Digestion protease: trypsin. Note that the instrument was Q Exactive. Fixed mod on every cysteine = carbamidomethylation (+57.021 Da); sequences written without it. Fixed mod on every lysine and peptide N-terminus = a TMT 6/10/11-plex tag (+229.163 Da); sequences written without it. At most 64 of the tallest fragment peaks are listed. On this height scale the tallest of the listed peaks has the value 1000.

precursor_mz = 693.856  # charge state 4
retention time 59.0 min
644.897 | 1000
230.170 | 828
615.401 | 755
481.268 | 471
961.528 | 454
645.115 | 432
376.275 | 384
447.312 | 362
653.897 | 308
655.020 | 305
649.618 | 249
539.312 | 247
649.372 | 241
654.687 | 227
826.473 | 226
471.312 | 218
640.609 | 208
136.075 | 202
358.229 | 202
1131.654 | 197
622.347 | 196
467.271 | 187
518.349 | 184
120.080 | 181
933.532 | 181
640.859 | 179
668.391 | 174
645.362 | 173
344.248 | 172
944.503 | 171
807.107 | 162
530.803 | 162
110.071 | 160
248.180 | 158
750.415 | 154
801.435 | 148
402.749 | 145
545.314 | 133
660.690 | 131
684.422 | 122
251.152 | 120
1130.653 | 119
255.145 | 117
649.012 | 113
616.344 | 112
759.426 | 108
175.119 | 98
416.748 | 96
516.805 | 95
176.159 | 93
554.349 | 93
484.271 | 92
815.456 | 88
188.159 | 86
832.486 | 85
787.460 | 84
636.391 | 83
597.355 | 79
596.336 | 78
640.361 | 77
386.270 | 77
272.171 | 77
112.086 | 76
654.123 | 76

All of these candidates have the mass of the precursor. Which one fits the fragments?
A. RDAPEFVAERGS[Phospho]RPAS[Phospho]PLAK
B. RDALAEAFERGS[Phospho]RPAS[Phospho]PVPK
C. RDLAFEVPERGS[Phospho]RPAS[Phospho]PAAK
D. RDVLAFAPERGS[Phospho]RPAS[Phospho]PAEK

C (RDLAFEVPERGS[Phospho]RPAS[Phospho]PAAK).

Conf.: confident
Annotated peaks:
| m/z | ion |
|---|---|
| 376.28 | y(1) |
| 447.31 | y(2) |
| 518.35 | y(3) |
| 615.40 | y(4) |
| 386.27 | b(1) |
| 251.15 | b(2) 2+ |
| 832.49 | b(5) |
| 416.75 | b(5) 2+ |
| 961.53 | b(6) |
| 481.27 | b(6) 2+ |
| 530.80 | b(7) 2+ |
| 750.42 | b(11) 2+ |
| 684.42 | y(5)-H3PO4 |
| 484.27 | b(2)-NH3 |
| 597.36 | b(3)-NH3 |
| 668.39 | b(4)-NH3 |
| 815.46 | b(5)-NH3 |
| 944.50 | b(6)-NH3 |
| 933.53 | a(6) |
| 112.09 | immonium R-NH3 |
| 120.08 | immonium F |
| 230.17 | tag ion |